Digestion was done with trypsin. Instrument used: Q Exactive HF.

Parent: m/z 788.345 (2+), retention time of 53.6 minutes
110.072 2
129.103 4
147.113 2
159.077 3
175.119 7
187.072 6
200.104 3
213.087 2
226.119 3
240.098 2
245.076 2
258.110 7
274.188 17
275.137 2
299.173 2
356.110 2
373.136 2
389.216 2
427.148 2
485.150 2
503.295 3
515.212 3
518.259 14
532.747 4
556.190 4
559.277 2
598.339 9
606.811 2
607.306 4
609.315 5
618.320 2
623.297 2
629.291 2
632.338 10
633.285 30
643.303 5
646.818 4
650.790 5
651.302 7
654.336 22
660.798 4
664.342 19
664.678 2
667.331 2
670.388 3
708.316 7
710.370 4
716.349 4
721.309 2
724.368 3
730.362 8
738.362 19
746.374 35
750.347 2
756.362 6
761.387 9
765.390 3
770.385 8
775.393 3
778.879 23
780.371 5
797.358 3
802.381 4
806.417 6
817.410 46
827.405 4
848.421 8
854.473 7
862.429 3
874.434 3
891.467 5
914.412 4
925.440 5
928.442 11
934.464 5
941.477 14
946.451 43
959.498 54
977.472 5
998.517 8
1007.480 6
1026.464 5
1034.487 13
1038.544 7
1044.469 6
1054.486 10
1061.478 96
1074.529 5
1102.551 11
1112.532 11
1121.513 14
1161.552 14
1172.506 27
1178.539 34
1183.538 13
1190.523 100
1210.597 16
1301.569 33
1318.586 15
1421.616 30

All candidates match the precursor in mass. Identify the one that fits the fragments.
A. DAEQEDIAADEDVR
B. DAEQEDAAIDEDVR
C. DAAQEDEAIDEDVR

C, i.e. DAAQEDEAIDEDVR. Matched ions (b and y): 6 for A, 8 for B and 14 for C.

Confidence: 99%
What each peak is: 159.077 = a2, 175.119 = y1, 187.072 = b2, 200.104 = int AQ, 240.098 = b3-18, 245.076 = int ED, 258.110 = b3, 274.188 = y2, 373.136 = int QED, 389.216 = y3, 515.212 = b5, 518.259 = y4, 633.285 = y5, 650.790 = y11-18^2, 746.374 = y6, 817.410 = y7, 928.442 = y8-18, 946.451 = y8, 1061.478 = y9, 1172.506 = y10-18, 1190.523 = y10, 1318.586 = y11